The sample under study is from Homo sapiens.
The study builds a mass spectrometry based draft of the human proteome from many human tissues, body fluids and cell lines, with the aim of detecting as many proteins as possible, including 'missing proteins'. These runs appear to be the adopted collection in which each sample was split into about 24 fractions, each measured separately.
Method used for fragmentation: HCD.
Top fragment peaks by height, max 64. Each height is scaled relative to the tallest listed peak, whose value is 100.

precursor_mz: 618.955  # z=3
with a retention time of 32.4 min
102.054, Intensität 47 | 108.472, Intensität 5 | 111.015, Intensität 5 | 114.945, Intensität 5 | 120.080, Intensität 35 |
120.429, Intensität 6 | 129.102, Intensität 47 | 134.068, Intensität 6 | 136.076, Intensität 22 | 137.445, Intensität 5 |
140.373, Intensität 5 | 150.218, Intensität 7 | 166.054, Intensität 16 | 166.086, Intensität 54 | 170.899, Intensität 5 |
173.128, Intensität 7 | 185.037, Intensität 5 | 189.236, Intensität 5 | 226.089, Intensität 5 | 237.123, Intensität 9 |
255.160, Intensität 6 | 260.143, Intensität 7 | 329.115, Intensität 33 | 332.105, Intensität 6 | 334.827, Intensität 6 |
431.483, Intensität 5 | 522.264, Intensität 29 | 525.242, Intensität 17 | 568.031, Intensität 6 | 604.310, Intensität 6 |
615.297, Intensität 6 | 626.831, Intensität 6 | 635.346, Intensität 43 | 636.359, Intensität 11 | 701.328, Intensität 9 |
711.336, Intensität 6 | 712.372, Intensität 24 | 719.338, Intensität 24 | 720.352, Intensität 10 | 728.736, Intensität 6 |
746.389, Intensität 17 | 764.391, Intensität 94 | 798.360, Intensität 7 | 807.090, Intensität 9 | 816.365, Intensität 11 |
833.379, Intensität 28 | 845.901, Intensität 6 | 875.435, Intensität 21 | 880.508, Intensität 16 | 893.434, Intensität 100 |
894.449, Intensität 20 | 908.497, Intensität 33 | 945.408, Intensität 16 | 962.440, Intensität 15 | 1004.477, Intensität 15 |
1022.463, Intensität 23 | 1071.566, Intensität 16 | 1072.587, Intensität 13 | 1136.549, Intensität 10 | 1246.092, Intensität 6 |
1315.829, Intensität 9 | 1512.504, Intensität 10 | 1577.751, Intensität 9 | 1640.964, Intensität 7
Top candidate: KMKDTDNEEEIREAF, 0.99
Formula: C77H123N21O30S | Protein match: Calmodulin-like protein 3 (CALML3, P27482) | Position in protein: 76-90 | Order taken from the database: K1-M2, K3-T5, R12-E13
What each peak is:
- y7, 893.434
- y6, 764.391
- y1, 166.086
- imm(E), 102.054
- y5, 635.346
- imm(F), 120.080
- y4, 522.264
- b7, 833.379
- b6, 719.338
- b6-H2O, 701.328
- y2, 237.123
- b2, 260.143
- y13 2+, 798.360
- b5, 604.310